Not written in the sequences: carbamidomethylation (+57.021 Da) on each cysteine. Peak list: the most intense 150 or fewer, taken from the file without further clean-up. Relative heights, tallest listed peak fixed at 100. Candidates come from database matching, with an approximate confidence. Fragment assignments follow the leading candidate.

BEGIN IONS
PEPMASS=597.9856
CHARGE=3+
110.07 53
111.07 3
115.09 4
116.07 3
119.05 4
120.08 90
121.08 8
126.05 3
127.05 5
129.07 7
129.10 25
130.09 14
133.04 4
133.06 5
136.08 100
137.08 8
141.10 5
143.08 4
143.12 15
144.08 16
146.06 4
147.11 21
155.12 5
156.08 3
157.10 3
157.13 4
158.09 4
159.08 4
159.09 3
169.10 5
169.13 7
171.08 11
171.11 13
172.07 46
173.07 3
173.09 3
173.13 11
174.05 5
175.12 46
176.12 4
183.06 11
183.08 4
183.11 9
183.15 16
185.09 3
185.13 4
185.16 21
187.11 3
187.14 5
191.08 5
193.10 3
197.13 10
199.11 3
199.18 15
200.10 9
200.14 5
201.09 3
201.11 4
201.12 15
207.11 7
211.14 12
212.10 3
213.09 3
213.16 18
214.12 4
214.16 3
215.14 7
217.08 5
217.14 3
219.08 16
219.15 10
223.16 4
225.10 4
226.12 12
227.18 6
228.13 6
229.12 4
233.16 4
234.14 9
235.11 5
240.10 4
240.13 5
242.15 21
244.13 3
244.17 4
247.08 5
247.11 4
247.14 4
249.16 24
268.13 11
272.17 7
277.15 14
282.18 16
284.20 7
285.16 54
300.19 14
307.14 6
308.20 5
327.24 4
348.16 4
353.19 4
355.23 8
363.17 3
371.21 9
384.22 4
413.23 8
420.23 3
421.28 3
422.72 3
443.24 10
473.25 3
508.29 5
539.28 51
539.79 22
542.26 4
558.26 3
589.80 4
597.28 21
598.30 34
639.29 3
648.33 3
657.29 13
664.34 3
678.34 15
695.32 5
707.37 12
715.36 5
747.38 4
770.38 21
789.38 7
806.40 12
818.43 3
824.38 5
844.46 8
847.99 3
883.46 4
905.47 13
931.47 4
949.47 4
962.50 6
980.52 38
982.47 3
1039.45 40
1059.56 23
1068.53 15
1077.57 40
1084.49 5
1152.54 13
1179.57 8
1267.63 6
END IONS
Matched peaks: 147.11: y1 +K; 234.14: y2 +S; 371.21: y3 +H; 657.29: y6 +NGD; 770.38: y7 +I; 883.46: y8 +I; 980.52: y9 +P; 1077.57: y10 +P; 539.28: y10(2+); 172.07: b2 +NG; 285.16: b3 +I; 384.22: b4 +V; 129.10: y1-18; 130.09: y1-17; 235.11: y4-17(2+); 962.50: y9-18; 1059.56: y10-18; 268.13: b3-17; 144.08: a2; 282.18: internal VLS-18; 300.19: internal VLS; 308.20: internal PPI; 421.28: internal PPII; 110.07: imm(H); 111.07: imm(H)+i; 173.07: b2+i; 539.79: y10(2+)+i
Peptide: NGIVLSMPPIINGDHSK, almost certain
Theoretical neutral mass: 1790.9349 Da
Intensity explained: 32%
Backbone bonds with an ion: 11 of 16
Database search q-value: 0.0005
Precursor neutral mass: 1790.935 Da

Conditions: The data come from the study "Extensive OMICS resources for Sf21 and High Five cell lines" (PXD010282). The study covers Spodoptera frugiperda and Trichoplusia ni. Recorded for this sample: strain: Sf21; material: cells; extract: tryptic peptides, high pH reversed-phase prefractionated; method: MaxQuant Andromeda peak list, HCD FTMS. Proteolysis was carried out with trypsin. Note that fragments of known charge are reported as if singly charged.